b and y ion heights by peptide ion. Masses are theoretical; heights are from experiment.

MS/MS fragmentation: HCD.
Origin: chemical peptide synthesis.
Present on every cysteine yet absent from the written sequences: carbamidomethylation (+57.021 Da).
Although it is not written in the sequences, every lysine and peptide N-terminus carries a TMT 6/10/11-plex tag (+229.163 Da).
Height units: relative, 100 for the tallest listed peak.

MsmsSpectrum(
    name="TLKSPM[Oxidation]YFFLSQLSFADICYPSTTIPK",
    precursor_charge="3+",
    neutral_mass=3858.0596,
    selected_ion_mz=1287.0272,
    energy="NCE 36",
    mz_array=[331.218, 376.276, 473.328, 586.413, 648.375, 687.460, 721.910, 788.508, 795.444, 801.560, 851.986, 888.592, 895.502, 959.531, 972.593, 1016.073, 1059.589, 1135.656, 1226.155, 1295.687],
    intensity_array=[3, 8, 100, 6, 5, 7, 8, 6, 15, 7, 9, 8, 8, 6, 30, 7, 3, 6, 5, 7],
    assignment=["b1", "y1", "y2", "y3", "b7^2", "y4", "b8^2", "y5", "b9^2", "b3", "b10^2", "b4", "b11^2", "b12^2", "y7", "b13^2", "b14^2", "y8", "b17^2", "y9"]
)

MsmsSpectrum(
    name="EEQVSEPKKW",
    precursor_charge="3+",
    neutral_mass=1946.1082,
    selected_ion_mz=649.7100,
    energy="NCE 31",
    mz_array=[359.213, 488.255, 508.836, 562.355, 573.358, 616.314, 616.874, 666.408, 693.387, 715.382, 730.437, 794.959, 802.414, 919.613, 931.457, 1016.666, 1232.740],
    intensity_array=[15, 16, 100, 8, 9, 19, 16, 11, 13, 15, 18, 35, 16, 2, 51, 17, 9],
    assignment=["b1", "b2", "y4^2", "y2", "y5^2", "b3", "y6^2", "y7^2", "b8^2", "b4", "y8^2", "y9^2", "b5", "y3", "b6", "y4", "y6"]
)

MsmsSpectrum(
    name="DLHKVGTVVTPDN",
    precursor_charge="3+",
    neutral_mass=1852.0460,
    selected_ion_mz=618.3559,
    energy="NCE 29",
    mz_array=[133.061, 248.088, 298.174, 345.140, 345.197, 446.188, 458.281, 476.803, 526.337, 554.848, 595.340, 605.371, 654.906, 704.440, 754.964, 861.004],
    intensity_array=[14, 16, 2, 100, 10, 20, 4, 13, 14, 9, 3, 44, 73, 82, 64, 12],
    assignment=["y1", "y2", "b3^2", "y3", "b1", "y4", "b2", "b4^2", "b5^2", "b6^2", "b3", "b7^2", "b8^2", "b9^2", "b10^2", "b12^2"]
)

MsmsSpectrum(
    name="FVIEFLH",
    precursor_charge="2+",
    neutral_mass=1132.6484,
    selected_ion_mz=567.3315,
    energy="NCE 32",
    mz_array=[156.077, 269.161, 377.239, 416.229, 476.307, 545.272, 589.391, 718.434, 865.502, 978.586],
    intensity_array=[100, 13, 6, 4, 12, 1, 11, 49, 59, 29],
    assignment=["y1", "y2", "b1", "y3", "b2", "y4", "b3", "b4", "b5", "b6"]
)

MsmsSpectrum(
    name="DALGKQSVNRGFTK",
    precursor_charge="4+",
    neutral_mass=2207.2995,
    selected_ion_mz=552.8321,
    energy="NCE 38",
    mz_array=[239.165, 345.197, 376.276, 416.234, 419.261, 472.302, 476.282, 477.323, 509.972, 525.817, 528.979, 529.318, 536.332, 560.670, 569.333, 578.002, 579.848, 586.340, 598.365, 611.684, 622.044, 624.392, 629.382, 633.362, 681.413, 686.403, 840.501, 951.557],
    intensity_array=[3, 100, 79, 74, 12, 79, 3, 91, 29, 9, 3, 41, 68, 18, 24, 6, 82, 18, 18, 6, 82, 29, 29, 15, 85, 50, 6, 6],
    assignment=["y2^2", "b1", "y1", "b2", "y5^2", "b5^2", "y6^2", "y2", "b10^3", "y7^2", "b11^3", "b3", "b6^2", "y11^3", "y8^2", "b12^3", "b7^2", "b4", "y12^3", "b13^3", "y13^3", "y3", "b8^2", "y9^2", "y4", "b9^2", "y11^2", "y6"]
)

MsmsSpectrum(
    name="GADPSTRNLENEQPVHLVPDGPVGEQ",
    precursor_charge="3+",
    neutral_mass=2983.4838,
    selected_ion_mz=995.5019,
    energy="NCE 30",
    mz_array=[147.076, 276.119, 333.140, 358.229, 473.256, 514.770, 529.262, 571.312, 586.283, 635.833, 692.855, 701.310, 757.376, 758.388, 798.363, 821.405, 869.932, 897.431, 919.466, 978.987, 987.995, 1010.515, 1044.537, 1094.071, 1147.574, 1200.111, 1228.622, 1256.625, 1270.659, 1343.695, 1513.744, 1641.803, 1837.924],
    intensity_array=[7, 1, 4, 2, 84, 1, 11, 1, 31, 6, 3, 2, 9, 3, 100, 29, 7, 17, 32, 2, 59, 3, 56, 77, 7, 21, 3, 12, 1, 4, 2, 3, 2],
    assignment=["y1", "y2", "y3", "b2", "b3", "b8^2", "y5", "b9^2", "y6", "b10^2", "b11^2", "y7", "b12^2", "b6", "y8", "b13^2", "b14^2", "y9", "b15^2", "y18^2", "b16^2", "y10", "b17^2", "b18^2", "y11", "b20^2", "b21^2", "y23^2", "b10", "y13", "b12", "b13", "b15"]
)

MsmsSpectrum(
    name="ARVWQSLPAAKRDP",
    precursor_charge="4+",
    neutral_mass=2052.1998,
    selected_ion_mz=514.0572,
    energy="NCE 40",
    mz_array=[116.071, 229.158, 278.692, 301.207, 328.533, 371.732, 408.250, 435.761, 443.769, 479.277, 492.295, 535.819, 548.837, 556.377, 584.345, 592.353, 619.864, 656.383, 742.456, 749.422, 798.957, 957.547, 983.584, 1070.631],
    intensity_array=[2, 48, 4, 10, 6, 12, 4, 37, 11, 100, 90, 59, 16, 3, 3, 40, 6, 24, 4, 9, 4, 6, 6, 3],
    assignment=["y1", "b2^2", "b3^2", "b1", "y7^3", "b4^2", "y5^2", "b5^2", "y6^2", "b6^2", "y7^2", "b7^2", "y8^2", "b3", "b8^2", "y9^2", "b9^2", "y10^2", "b4", "y11^2", "y12^2", "b6", "y7", "b7"]
)

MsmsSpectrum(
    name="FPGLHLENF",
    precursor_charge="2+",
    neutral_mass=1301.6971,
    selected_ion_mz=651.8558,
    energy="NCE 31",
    mz_array=[166.086, 280.129, 377.239, 391.232, 409.172, 447.774, 512.295, 522.256, 531.313, 569.316, 644.397, 659.315, 781.456, 894.540, 926.473, 1023.582],
    intensity_array=[2, 6, 21, 100, 1, 28, 55, 2, 7, 30, 65, 4, 21, 5, 4, 2],
    assignment=["y1", "y2", "b1", "b5^2", "y3", "b6^2", "b7^2", "y4", "b3", "b8^2", "b4", "y5", "b5", "b6", "y8", "b7"]
)

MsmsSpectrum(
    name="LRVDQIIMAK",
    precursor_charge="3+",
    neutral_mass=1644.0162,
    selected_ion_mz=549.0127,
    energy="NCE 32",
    mz_array=[250.181, 357.229, 376.276, 421.258, 447.313, 477.800, 534.342, 578.353, 599.863, 635.381, 691.437, 841.509, 932.580, 954.593, 1067.677],
    intensity_array=[1, 100, 23, 19, 23, 21, 36, 40, 11, 6, 19, 3, 19, 6, 3],
    assignment=["b2^2", "b4^2", "y1", "b5^2", "y2", "b6^2", "b7^2", "y3", "b8^2", "b9^2", "y4", "b5", "y6", "b6", "b7"]
)

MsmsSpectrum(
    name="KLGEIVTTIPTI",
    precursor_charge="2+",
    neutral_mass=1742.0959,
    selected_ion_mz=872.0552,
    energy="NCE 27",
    mz_array=[233.150, 330.202, 443.286, 549.868, 600.392, 650.916, 707.458, 755.984, 806.508, 999.660, 1098.729, 1199.776, 1300.824, 1413.908],
    intensity_array=[4, 66, 4, 7, 10, 72, 100, 2, 5, 1, 3, 2, 5, 18],
    assignment=["y2", "y3", "y4", "b6^2", "b7^2", "b8^2", "b9^2", "b10^2", "b11^2", "b5", "b6", "b7", "b8", "b9"]
)

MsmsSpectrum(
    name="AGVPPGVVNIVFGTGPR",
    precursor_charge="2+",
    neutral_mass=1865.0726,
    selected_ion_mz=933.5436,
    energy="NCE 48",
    mz_array=[175.119, 272.172, 301.207, 329.193, 358.229, 430.241, 457.297, 487.262, 634.331, 708.424, 733.399, 807.493, 846.483, 960.526, 1059.595, 1215.684, 1312.737, 1409.790],
    intensity_array=[4, 4, 42, 5, 100, 2, 25, 4, 4, 5, 5, 3, 2, 3, 3, 2, 3, 3],
    assignment=["y1", "y2", "b1", "y3", "b2", "y4", "b3", "y5", "y6", "b6", "y7", "b7", "y8", "y9", "y10", "y12", "y13", "y14"]
)

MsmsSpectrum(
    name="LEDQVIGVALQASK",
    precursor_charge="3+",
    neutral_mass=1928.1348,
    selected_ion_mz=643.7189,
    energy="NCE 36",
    mz_array=[343.254, 376.276, 463.308, 534.345, 587.324, 662.403, 715.382, 775.488, 814.451, 846.525, 927.535, 984.556, 1002.615, 1083.625, 1154.662],
    intensity_array=[8, 47, 77, 80, 13, 52, 58, 26, 100, 16, 27, 89, 8, 15, 23],
    assignment=["b1", "y1", "y2", "y3", "b3", "y4", "b4", "y5", "b5", "y6", "b6", "b7", "y8", "b8", "b9"]
)

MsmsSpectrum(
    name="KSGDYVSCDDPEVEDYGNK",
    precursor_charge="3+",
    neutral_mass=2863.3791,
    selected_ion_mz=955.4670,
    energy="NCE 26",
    mz_array=[376.276, 423.758, 490.319, 505.290, 547.340, 554.824, 598.340, 640.322, 678.355, 697.836, 710.403, 735.869, 793.382, 825.430, 841.908, 846.509, 878.880, 906.430, 954.473, 1009.572, 1020.485, 1053.541, 1077.999, 1108.640, 1159.530, 1182.584, 1188.041, 1245.063, 1279.637, 1394.664, 1585.757],
    intensity_array=[3, 16, 3, 3, 11, 9, 4, 14, 3, 1, 13, 23, 100, 10, 3, 2, 2, 15, 14, 1, 7, 5, 10, 3, 3, 1, 1, 1, 17, 3, 3],
    assignment=["y1", "b4^2", "y2", "b5^2", "y3", "b6^2", "b7^2", "y9^2", "b8^2", "y10^2", "y4", "b9^2", "b10^2", "y5", "b11^2", "b4", "y13^2", "b12^2", "y6", "b5", "b14^2", "y7", "b15^2", "b6", "b16^2", "y8", "b17^2", "b18^2", "y9", "y10", "b10"]
)